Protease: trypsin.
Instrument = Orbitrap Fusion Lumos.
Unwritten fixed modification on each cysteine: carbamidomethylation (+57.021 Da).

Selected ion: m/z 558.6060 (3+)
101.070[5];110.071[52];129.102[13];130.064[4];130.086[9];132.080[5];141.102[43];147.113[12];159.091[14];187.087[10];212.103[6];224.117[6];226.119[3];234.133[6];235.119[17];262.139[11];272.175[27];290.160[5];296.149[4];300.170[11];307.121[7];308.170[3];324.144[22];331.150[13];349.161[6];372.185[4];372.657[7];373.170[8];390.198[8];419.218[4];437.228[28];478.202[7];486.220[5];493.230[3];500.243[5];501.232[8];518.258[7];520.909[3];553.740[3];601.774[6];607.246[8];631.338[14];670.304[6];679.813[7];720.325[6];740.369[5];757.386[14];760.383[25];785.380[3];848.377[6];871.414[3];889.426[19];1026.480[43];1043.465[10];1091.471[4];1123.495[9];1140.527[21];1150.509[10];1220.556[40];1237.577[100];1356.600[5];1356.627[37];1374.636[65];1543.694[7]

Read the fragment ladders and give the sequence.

Since the precursor at m/z 558.6060 has charge 3+, its neutral mass is 1672.796 Da.

y series read C-terminus first; origin at water plus a proton (19.018):
y1 147.113: +128.095 = K
y2 262.139: +115.026 = D
y3 390.198: +128.059 = Q
y4 518.258: +128.060 = Q
y5 631.338: +113.080 = L/I
y6 760.383: +129.045 = E
y7 889.426: +129.043 = E
y8 1026.480: +137.054 = H
y9 1140.527: +114.047 = N
y10 1237.577: +97.050 = P
y11 1374.636: +137.059 = H
From: last y ion; to: whole peptide (MH+); difference: 299.17 = a gap, perhaps L/I + W

b ions: N-terminus first, starting mass one proton (1.007):
b2 300.170: +299.163 = a gap, perhaps L/I + W
b3 437.228: +137.058 = H
b ion 785.380: +348.152 = residues left unassigned
b ion 1043.465: +258.085 = maybe E + E

Putting the steps together: [299.163 Da]HPNHEELQQDK. This is not a full sequence. L stands for leucine or isoleucine, which have the same mass.

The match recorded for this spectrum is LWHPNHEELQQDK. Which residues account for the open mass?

299.163 = LW (calculated 299.163)
The peptide's calculated mass is 1672.796 Da.

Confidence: 99%
Fragment ions: y10 (1237.577) | y11 (1374.636) | immonium H (110.071) | y8 (1026.480) | y10-NH3 (1220.556) | y11-H2O (1356.627) | b3 (437.228) | a2 (272.175) | y6 (760.383) | internal WH (324.144) | y9 (1140.527) | y7 (889.426) | internal HP (235.119) | y5 (631.338) | immonium W (159.091) | a6 (757.386) | y1-H2O (129.102) | y1 (147.113) | b2 (300.170) | y2 (262.139) | b8 (1043.465) | y3-NH3 2+ (187.087) | y9-NH3 (1123.495) | y1-NH3 (130.086) | internal PNHEE (607.246) | y4-NH3 (501.232) | y3 (390.198) | y3-NH3 (373.170) | y4 (518.258) | internal PNHE (478.202) | y12-NH3 (1543.694) | internal PN (212.103) | internal PNHEEL (720.325) | internal HPN (349.161) | internal HPNH (486.220) | y4-H2O (500.243) | immonium Q (101.070) | y3-H2O (372.185) | b3-H2O (419.218) | internal WH-CO (296.149) | b6 (785.380) | y12 3+ (520.909) | y7-H2O (871.414)